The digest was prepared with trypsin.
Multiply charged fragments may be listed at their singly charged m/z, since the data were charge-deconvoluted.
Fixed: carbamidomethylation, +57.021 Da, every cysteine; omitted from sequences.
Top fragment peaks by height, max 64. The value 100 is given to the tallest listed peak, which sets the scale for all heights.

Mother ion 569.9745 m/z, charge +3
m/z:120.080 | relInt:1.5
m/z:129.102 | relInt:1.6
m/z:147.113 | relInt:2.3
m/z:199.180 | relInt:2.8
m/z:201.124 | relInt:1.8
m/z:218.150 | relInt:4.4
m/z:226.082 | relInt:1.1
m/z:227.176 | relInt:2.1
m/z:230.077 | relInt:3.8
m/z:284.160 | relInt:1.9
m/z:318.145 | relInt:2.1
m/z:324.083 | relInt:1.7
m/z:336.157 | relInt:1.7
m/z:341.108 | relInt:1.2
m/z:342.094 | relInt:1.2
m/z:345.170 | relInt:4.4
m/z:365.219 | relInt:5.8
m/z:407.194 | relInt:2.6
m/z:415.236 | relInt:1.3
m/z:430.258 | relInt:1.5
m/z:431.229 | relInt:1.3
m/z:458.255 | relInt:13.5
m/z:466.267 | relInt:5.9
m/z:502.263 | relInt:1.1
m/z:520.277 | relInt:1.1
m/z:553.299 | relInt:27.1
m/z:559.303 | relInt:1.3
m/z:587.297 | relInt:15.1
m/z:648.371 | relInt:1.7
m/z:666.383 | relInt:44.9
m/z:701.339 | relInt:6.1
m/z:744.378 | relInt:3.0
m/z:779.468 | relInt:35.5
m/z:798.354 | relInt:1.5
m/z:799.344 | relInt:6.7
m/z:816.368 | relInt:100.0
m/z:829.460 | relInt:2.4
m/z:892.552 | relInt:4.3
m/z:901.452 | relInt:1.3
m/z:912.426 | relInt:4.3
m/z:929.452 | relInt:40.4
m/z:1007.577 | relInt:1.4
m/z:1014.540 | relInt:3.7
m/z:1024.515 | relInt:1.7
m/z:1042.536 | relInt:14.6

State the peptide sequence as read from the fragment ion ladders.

For the precursor at m/z 569.9745 in charge state 3+, the neutral mass is 1706.902 Da.

Reading the y ions from the C-terminus, with water plus a proton (19.018) as the start:
y1 147.113: +128.095 = K
y2 218.150: +71.037 = A
y3 365.219: +147.069 = F
y4 466.267: +101.048 = T
y5 553.299: +87.032 = S
y6 666.383: +113.084 = L/I
y7 779.468: +113.085 = L/I
y8 892.552: +113.084 = L/I
y9 1007.577: +115.025 = D
Delta (MH+ - last y): 700.33 = a gap (residues unknown)

b series read N-terminus first; origin at a proton (1.007):
b ion 345.170: +344.163 = a gap (residues unknown)
b ion 458.255: +113.085 = L/I
b ion 587.297: +129.042 = E
b ion 701.339: +114.042 = N
b ion 816.368: +115.029 = D
b ion 929.452: +113.084 = L/I
b ion 1042.536: +113.084 = L/I

Result: [gap 344.163]LENDLLLSTFAK, incomplete where a mass is shown. Leu and Ile weigh the same, so both are written L.

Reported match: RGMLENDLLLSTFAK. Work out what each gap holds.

The gap of 344.163 is RGM, calculated 344.163.
The whole peptide comes to 1706.903 Da, against 1706.902 measured.

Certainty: 99%
Fragment matches:
- immonium F, 120.080
- y1-H2O, 129.102
- y1, 147.113
- internal LL-CO, 199.180
- y2-NH3, 201.124
- y2, 218.150
- internal LL, 227.176
- internal ND, 230.077
- internal STF-H2O, 318.145
- internal STF, 336.157
- b3, 345.170
- y3, 365.219
- internal STFA, 407.194
- a4, 430.258
- b4, 458.255
- y4, 466.267
- y5, 553.299
- a5, 559.303
- b5, 587.297
- y6-H2O, 648.371
- y6, 666.383
- b6, 701.339
- y7, 779.468
- b7-H2O, 798.354
- b7-NH3, 799.344
- b7, 816.368
- y8, 892.552
- a8, 901.452
- b8-NH3, 912.426
- b8, 929.452
- y9, 1007.577
- a9, 1014.540
- b9, 1042.536